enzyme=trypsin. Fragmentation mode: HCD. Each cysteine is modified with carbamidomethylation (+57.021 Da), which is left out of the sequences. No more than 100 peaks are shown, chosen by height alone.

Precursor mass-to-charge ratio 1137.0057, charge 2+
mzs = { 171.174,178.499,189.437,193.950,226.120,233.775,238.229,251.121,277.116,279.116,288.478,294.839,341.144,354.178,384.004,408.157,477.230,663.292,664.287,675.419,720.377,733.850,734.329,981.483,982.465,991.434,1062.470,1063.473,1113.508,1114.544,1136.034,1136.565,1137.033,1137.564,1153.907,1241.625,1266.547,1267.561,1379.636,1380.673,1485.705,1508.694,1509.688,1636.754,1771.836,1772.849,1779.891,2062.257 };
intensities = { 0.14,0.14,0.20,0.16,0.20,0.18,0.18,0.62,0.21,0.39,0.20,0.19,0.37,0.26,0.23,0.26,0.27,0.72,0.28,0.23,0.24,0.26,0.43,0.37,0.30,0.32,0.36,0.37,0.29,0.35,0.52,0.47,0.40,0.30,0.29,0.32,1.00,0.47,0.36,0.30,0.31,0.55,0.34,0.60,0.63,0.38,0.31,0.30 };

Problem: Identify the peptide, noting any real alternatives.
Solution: {"MFEQTGAELGFAEQAGEDSQK": "99%"}

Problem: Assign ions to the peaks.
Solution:
a2: 251.12
internal FE: 277.12
b2: 279.12
b3: 408.16
y4: 477.23
y6: 663.29
y7: 734.33
y9: 991.43
y10: 1062.47
y10 isotope: 1063.47
y12: 1266.55
y12 isotope: 1267.56
y13: 1379.64
y14: 1508.69
y14 isotope: 1509.69
y16: 1636.75